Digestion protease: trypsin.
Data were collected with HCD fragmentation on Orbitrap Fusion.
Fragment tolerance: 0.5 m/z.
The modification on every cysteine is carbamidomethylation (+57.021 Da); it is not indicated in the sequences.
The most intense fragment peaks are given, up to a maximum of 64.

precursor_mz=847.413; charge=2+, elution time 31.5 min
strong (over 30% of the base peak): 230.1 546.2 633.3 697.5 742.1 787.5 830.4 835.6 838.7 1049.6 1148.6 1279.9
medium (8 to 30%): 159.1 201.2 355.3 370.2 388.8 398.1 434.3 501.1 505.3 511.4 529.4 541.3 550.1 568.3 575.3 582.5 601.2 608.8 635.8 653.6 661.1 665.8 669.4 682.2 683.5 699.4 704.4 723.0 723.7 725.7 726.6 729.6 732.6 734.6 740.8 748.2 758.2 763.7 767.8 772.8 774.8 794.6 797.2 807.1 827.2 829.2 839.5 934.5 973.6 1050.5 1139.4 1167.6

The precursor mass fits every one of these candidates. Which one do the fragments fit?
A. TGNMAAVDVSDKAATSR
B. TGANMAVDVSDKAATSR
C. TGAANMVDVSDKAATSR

Selected: C, TGAANMVDVSDKAATSR.

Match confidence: 99%
Ion assignments:
m/z 434.3: y4
m/z 505.3: y5
m/z 633.3: y6
m/z 748.2: y7
m/z 835.6: y8
m/z 934.5: y9
m/z 1049.6: y10
m/z 1148.6: y11
m/z 1279.9: y12
m/z 697.5: y13++
m/z 797.2: y16++
m/z 159.1: b2
m/z 230.1: b3
m/z 546.2: b6
m/z 398.1: b5-NH3
m/z 529.4: b6-NH3
m/z 838.7: parent-H2O++
m/z 1050.5: y10 isotope